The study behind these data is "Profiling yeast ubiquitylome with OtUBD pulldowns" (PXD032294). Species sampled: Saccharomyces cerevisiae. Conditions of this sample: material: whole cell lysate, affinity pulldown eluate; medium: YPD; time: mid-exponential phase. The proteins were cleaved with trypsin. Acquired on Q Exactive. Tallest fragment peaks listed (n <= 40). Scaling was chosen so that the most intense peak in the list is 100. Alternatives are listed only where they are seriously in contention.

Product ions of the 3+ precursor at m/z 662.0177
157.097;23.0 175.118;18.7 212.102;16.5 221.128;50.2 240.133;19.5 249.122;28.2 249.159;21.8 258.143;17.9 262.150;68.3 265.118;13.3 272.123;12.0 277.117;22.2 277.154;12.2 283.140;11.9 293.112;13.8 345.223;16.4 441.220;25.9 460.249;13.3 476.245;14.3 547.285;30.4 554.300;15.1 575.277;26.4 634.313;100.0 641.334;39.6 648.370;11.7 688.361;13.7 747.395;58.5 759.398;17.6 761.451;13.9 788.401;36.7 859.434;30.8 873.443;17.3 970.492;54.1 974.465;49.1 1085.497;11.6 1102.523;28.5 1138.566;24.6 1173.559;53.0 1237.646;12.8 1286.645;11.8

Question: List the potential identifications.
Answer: KKDIYLFDDVLSAVDSR (firm, 99%)

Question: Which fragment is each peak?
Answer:
| m/z | ion |
|---|---|
| 175.12 | y(1) |
| 240.13 | internal SAV-H2O |
| 258.14 | internal SAV |
| 262.15 | y(2) |
| 476.25 | y(4) |
| 547.29 | y(5) |
| 634.31 | y(6) |
| 648.37 | b(5) |
| 747.40 | y(7) |
| 761.45 | b(6) |
| 1138.57 | b(9) |
| 1237.65 | b(10) |

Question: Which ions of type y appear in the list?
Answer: y1, y2, y4, y5, y6 and y7.

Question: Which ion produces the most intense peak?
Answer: Ion y(6) is the peak at m/z 634.313: the last 6 residues (SAVDSR), charge 1+.

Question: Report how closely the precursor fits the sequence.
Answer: Computed m/z 662.0177, giving 0.0 ppm error.